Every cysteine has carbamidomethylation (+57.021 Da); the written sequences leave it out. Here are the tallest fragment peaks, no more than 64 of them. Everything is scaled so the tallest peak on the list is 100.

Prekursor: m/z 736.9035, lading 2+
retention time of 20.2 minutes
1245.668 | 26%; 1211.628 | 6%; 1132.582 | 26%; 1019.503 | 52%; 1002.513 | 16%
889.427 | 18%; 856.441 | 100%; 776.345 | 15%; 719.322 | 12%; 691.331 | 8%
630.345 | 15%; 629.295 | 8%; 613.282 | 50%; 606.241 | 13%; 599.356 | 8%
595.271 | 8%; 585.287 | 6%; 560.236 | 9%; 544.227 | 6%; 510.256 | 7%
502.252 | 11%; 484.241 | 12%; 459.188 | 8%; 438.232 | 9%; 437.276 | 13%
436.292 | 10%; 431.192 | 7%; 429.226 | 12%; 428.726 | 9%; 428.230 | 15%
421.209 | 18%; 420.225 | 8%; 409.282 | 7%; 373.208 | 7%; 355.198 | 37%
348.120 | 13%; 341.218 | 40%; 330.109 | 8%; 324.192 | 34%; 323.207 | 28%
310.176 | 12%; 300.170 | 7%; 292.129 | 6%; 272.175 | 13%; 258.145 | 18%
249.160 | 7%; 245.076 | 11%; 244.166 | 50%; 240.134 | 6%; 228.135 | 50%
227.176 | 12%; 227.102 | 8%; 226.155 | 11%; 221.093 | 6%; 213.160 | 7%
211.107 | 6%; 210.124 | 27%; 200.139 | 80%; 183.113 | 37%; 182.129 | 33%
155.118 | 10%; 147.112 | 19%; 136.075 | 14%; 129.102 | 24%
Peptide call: QVLLYPEKEEPK 99%
Modified residues: none; Calculated mass: 1471.7922 Da; Precursor mass error: +0.1 ppm; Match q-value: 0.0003; Neutral mass: 1471.792 Da; Residues the ladder does not order: Q1-V2, P6-E7
Annotated peaks:
147.112  y1+ +K
244.166  y2+ +P
373.208  y3+ +E
502.252  y4+ +E
630.345  y5+ +K
856.441  y7+ +PE
428.726  y7++
1019.503  y8+ +Y
510.256  y8++
1132.582  y9+ +L
1245.668  y10+ +L
228.135  b2+ +QV
341.218  b3+ +L
129.102  y1-H2O+
226.155  y2-H2O+
355.198  y3-H2O+
484.241  y4-H2O+
210.124  b2-H2O+
211.107  b2-NH3+
323.207  b3-H2O+
324.192  b3-NH3+
436.292  b4-H2O+
437.276  b4-NH3+
599.356  b5-H2O+
1211.628  b10-H2O+
200.139  a2+
213.160  int. VL
227.102  int. PE
227.176  int. LL
240.134  int. EK-H2O
258.145  int. EK
613.282  int. PEKEE
136.075  immonium Y

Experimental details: The digesting enzyme was trypsin. These spectra were measured on Q Exactive.